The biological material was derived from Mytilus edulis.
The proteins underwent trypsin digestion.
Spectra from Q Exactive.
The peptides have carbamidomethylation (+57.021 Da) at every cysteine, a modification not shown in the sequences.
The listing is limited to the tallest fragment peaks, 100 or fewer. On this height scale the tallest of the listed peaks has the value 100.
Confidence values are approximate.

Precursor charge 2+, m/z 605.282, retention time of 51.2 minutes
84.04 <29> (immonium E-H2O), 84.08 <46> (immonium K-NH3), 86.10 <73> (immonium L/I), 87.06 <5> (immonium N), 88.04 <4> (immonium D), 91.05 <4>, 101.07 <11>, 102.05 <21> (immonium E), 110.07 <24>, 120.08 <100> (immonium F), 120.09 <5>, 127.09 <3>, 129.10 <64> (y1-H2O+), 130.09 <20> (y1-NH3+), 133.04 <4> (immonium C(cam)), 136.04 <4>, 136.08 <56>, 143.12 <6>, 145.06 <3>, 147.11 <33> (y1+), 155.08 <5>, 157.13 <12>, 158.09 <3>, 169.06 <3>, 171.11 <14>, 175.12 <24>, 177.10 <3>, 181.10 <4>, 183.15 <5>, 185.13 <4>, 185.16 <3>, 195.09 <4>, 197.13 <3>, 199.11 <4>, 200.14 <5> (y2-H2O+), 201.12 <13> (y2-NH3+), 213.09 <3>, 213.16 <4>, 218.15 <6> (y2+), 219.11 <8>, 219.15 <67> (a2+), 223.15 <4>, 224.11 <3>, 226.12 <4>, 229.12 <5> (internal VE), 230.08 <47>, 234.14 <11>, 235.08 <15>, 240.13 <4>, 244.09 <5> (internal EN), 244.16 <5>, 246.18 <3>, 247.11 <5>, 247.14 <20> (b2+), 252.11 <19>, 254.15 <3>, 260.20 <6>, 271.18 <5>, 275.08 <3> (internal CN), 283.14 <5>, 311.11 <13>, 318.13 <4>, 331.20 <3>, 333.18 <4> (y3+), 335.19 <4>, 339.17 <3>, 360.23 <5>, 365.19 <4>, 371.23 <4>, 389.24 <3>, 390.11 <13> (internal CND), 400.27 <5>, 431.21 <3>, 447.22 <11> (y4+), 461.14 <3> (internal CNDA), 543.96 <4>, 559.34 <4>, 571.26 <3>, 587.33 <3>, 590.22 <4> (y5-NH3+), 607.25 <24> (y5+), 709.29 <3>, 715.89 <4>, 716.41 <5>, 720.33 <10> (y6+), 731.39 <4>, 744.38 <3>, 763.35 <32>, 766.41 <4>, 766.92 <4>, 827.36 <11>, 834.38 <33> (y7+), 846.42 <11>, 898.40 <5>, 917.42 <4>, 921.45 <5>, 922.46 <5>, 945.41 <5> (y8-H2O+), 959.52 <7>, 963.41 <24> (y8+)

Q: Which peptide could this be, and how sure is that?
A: FVENICNDAK
Est. probability: 99%

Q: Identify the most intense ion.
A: m/z 120.08 corresponds to immonium F, i.e. the immonium ion of phenylalanine.

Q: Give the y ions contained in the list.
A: y1, y2, y3, y4, y5, y6, y7 and y8.

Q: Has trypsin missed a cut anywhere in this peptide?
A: None present.

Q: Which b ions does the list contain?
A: b2.